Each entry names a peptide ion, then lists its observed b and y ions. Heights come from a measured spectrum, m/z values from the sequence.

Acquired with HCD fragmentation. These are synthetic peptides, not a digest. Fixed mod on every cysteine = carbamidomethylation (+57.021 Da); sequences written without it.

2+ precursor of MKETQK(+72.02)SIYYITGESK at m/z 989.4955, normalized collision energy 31
m/z:147.11 ab:236 ann:y1
m/z:234.14 ab:480 ann:y2
m/z:260.14 ab:108 ann:b2
m/z:363.19 ab:35 ann:y3
m/z:389.19 ab:435 ann:b3
m/z:420.21 ab:273 ann:y4
m/z:521.26 ab:449 ann:y5
m/z:618.29 ab:82 ann:b5
m/z:634.34 ab:312 ann:y6
m/z:680.85 ab:270 ann:y11^2
m/z:797.40 ab:179 ann:y7
m/z:818.41 ab:88 ann:b6
m/z:905.44 ab:31 ann:b7
m/z:923.98 ab:43 ann:y15^2
m/z:960.47 ab:290 ann:y8
m/z:1073.55 ab:102 ann:y9
m/z:1160.58 ab:562 ann:y10
m/z:1181.59 ab:11 ann:b9
m/z:1344.65 ab:93 ann:b10
m/z:1360.70 ab:999 ann:y11
m/z:1457.73 ab:15 ann:b11
m/z:1558.78 ab:78 ann:b12
m/z:1589.81 ab:104 ann:y13
m/z:1718.85 ab:18 ann:y14

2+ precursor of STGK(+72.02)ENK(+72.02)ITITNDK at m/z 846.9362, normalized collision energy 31
m/z:147.11 ab:184 ann:y1
m/z:189.09 ab:159 ann:b2
m/z:246.11 ab:16 ann:b3
m/z:262.14 ab:212 ann:y2
m/z:376.18 ab:341 ann:y3
m/z:445.22 ab:37 ann:b7^2
m/z:446.22 ab:155 ann:b4
m/z:477.23 ab:999 ann:y4
m/z:559.81 ab:4 ann:y9^2
m/z:575.27 ab:66 ann:b5
m/z:590.31 ab:305 ann:y5
m/z:659.35 ab:8 ann:b11^2
m/z:689.31 ab:80 ann:b6
m/z:691.36 ab:871 ann:y6
m/z:716.37 ab:36 ann:b12^2
m/z:724.39 ab:69 ann:y11^2
m/z:752.90 ab:30 ann:y12^2
m/z:773.88 ab:6 ann:b13^2
m/z:804.45 ab:389 ann:y7
m/z:889.43 ab:101 ann:b7
m/z:1002.51 ab:28 ann:b8
m/z:1004.56 ab:174 ann:y8
m/z:1103.56 ab:22 ann:b9
m/z:1118.61 ab:326 ann:y9
m/z:1216.64 ab:1 ann:b10
m/z:1247.65 ab:317 ann:y10
m/z:1447.76 ab:29 ann:y11
m/z:1504.79 ab:61 ann:y12
m/z:1605.83 ab:2 ann:y13

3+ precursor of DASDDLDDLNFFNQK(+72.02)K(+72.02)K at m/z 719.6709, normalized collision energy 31
m/z:147.11 ab:549 ann:y1
m/z:187.07 ab:999 ann:b2
m/z:274.10 ab:115 ann:b3
m/z:347.23 ab:567 ann:y2
m/z:389.13 ab:76 ann:b4
m/z:395.23 ab:152 ann:y5^2
m/z:504.16 ab:204 ann:b5
m/z:547.34 ab:364 ann:y3
m/z:617.24 ab:71 ann:b6
m/z:655.86 ab:59 ann:y9^2
m/z:675.40 ab:226 ann:y4
m/z:732.27 ab:16 ann:b7
m/z:789.45 ab:852 ann:y5
m/z:847.30 ab:209 ann:b8
m/z:936.51 ab:817 ann:y6
m/z:960.38 ab:65 ann:b9
m/z:1021.49 ab:13 ann:y16^2
m/z:1074.42 ab:77 ann:b10
m/z:1083.58 ab:312 ann:y7
m/z:1197.63 ab:264 ann:y8
m/z:1221.49 ab:102 ann:b11
m/z:1310.71 ab:16 ann:y9

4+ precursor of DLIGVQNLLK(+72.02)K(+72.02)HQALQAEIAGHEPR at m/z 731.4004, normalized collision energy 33
m/z:175.12 ab:367 ann:y1
m/z:201.11 ab:73 ann:y3^2
m/z:229.12 ab:870 ann:b2
m/z:269.64 ab:108 ann:y4^2
m/z:272.17 ab:713 ann:y2
m/z:298.15 ab:65 ann:y5^2
m/z:333.67 ab:159 ann:y6^2
m/z:342.20 ab:160 ann:b3
m/z:390.21 ab:99 ann:y7^2
m/z:399.22 ab:253 ann:b4
m/z:401.21 ab:99 ann:y3
m/z:454.73 ab:69 ann:y8^2
m/z:456.27 ab:127 ann:b11^3
m/z:538.27 ab:83 ann:y4
m/z:554.28 ab:101 ann:y10^2
m/z:595.29 ab:446 ann:y5
m/z:646.34 ab:114 ann:y12^2
m/z:666.33 ab:520 ann:y6
m/z:715.40 ab:120 ann:b18^3
m/z:728.40 ab:186 ann:y18^3
m/z:778.90 ab:321 ann:y14^2
m/z:779.42 ab:601 ann:y7
m/z:809.10 ab:110 ann:y20^3
m/z:816.46 ab:407 ann:b13^2
m/z:861.13 ab:101 ann:y22^3
m/z:878.96 ab:222 ann:y15^2
m/z:908.46 ab:374 ann:y8
m/z:979.02 ab:494 ann:y16^2
m/z:979.50 ab:999 ann:y9
m/z:1035.56 ab:448 ann:y17^2
m/z:1092.10 ab:247 ann:y18^2
m/z:1107.55 ab:254 ann:y10
m/z:1149.12 ab:330 ann:y19^2
m/z:1213.15 ab:75 ann:y20^2
m/z:1220.64 ab:207 ann:y11
m/z:1262.69 ab:672 ann:y21^2
m/z:1291.68 ab:185 ann:y12
m/z:1419.73 ab:143 ann:y13
m/z:1556.79 ab:73 ann:y14

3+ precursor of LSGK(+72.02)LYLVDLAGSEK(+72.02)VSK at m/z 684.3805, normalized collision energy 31
m/z:147.11 ab:152 ann:y1
m/z:201.12 ab:111 ann:b2
m/z:234.14 ab:174 ann:y2
m/z:258.14 ab:69 ann:b3
m/z:333.21 ab:274 ann:y3
m/z:367.71 ab:51 ann:b6^2
m/z:375.21 ab:58 ann:y6^2
m/z:424.25 ab:279 ann:b7^2
m/z:439.23 ab:67 ann:y8^2
m/z:458.26 ab:233 ann:b4
m/z:473.78 ab:164 ann:b8^2
m/z:495.78 ab:189 ann:y9^2
m/z:533.33 ab:181 ann:y4
m/z:571.34 ab:144 ann:b5
m/z:587.84 ab:17 ann:b10^2
m/z:662.37 ab:58 ann:y5
m/z:734.41 ab:517 ann:b6
m/z:749.40 ab:221 ann:y6
m/z:806.43 ab:999 ann:y7
m/z:847.49 ab:263 ann:b7
m/z:877.46 ab:432 ann:y8
m/z:897.50 ab:66 ann:y15^2
m/z:946.56 ab:88 ann:b8
m/z:990.55 ab:44 ann:y9
m/z:1061.59 ab:507 ann:b9
m/z:1105.57 ab:125 ann:y10

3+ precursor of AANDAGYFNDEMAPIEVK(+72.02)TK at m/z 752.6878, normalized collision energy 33
m/z:143.08 ab:44 ann:b2
m/z:147.11 ab:91 ann:y1
m/z:248.16 ab:56 ann:y2
m/z:257.12 ab:32 ann:b3
m/z:372.15 ab:49 ann:b4
m/z:443.19 ab:39 ann:b5
m/z:443.77 ab:351 ann:y7^2
m/z:448.28 ab:234 ann:y3
m/z:479.28 ab:59 ann:y8^2
m/z:547.34 ab:130 ann:y4
m/z:609.33 ab:32 ann:y10^2
m/z:663.27 ab:45 ann:b7
m/z:676.39 ab:290 ann:y5
m/z:789.47 ab:165 ann:y6
m/z:886.52 ab:999 ann:y7
m/z:924.38 ab:34 ann:b9
m/z:957.56 ab:134 ann:y8
m/z:1039.41 ab:53 ann:b10
m/z:1088.60 ab:117 ann:y9
m/z:1168.45 ab:84 ann:b11

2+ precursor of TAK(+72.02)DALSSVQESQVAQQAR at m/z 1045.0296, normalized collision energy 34
m/z:175.12 ab:999 ann:y1
m/z:645.31 ab:60 ann:b12^2
m/z:846.42 ab:127 ann:b8
m/z:1289.62 ab:914 ann:b12
m/z:1417.68 ab:879 ann:b13
m/z:1516.75 ab:572 ann:b14
m/z:1716.85 ab:45 ann:y16

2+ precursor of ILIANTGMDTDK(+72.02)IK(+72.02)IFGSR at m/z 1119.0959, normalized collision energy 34
m/z:175.12 ab:400 ann:y1
m/z:227.18 ab:999 ann:b2
m/z:319.17 ab:353 ann:y3
m/z:340.26 ab:246 ann:b3
m/z:466.24 ab:584 ann:y4
m/z:579.32 ab:321 ann:y5
m/z:779.44 ab:458 ann:y6
m/z:892.53 ab:213 ann:y7
m/z:1092.64 ab:357 ann:y8
m/z:1207.67 ab:198 ann:y9
m/z:1308.72 ab:396 ann:y10
m/z:1423.74 ab:356 ann:y11
m/z:1554.78 ab:123 ann:y12
m/z:1611.80 ab:444 ann:y13
m/z:1712.85 ab:210 ann:y14
m/z:1826.90 ab:148 ann:y15
m/z:1897.93 ab:105 ann:y16